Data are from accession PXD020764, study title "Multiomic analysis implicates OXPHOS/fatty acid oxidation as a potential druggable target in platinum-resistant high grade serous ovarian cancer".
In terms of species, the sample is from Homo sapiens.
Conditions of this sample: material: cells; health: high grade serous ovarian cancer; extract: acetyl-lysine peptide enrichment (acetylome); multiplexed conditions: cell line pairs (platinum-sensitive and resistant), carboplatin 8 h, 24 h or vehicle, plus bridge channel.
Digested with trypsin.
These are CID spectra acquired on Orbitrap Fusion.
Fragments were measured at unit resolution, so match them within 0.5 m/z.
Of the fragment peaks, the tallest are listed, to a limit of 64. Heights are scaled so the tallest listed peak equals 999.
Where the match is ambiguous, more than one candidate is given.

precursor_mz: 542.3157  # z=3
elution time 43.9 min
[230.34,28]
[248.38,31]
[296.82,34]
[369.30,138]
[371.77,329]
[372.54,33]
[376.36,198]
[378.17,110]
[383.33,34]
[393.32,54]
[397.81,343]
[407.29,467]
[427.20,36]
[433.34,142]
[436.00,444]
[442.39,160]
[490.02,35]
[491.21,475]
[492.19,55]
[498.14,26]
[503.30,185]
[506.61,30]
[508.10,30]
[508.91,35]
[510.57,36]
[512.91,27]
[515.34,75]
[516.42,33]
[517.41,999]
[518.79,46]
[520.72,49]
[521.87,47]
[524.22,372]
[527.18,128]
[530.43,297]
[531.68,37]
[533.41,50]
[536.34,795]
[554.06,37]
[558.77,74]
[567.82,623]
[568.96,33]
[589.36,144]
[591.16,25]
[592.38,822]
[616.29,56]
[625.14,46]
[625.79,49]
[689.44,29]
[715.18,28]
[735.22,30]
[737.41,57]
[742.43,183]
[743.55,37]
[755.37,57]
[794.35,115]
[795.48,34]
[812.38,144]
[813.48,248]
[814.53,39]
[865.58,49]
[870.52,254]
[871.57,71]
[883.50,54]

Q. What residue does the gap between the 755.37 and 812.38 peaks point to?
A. Spacing 57.01 -> glycine (G), residue mass 57.02.

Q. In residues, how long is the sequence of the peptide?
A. The peptide is 11 residues long.

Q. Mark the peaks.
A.
m/z 376.36: y1
m/z 491.21: y2
m/z 592.38: y3
m/z 755.37: y4
m/z 378.17: y4++
m/z 812.38: y5
m/z 883.50: y6
m/z 442.39: y6++
m/z 527.18: y7++
m/z 515.34: b3
m/z 742.43: b5
m/z 371.77: b5++
m/z 813.48: b6
m/z 870.52: b7
m/z 436.00: b7++
m/z 517.41: b8++
m/z 567.82: b9++
m/z 737.41: y4-H2O
m/z 433.34: y6-H2O++
m/z 536.34: precursor-H2O+++
m/z 492.19: y2 13C
m/z 516.42: b3 13C
m/z 743.55: b5 13C
m/z 814.53: b6 13C
m/z 871.57: b7 13C

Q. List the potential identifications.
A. (tmt)-TAIGK(ac)AGYTDK(tmt), probability 0.99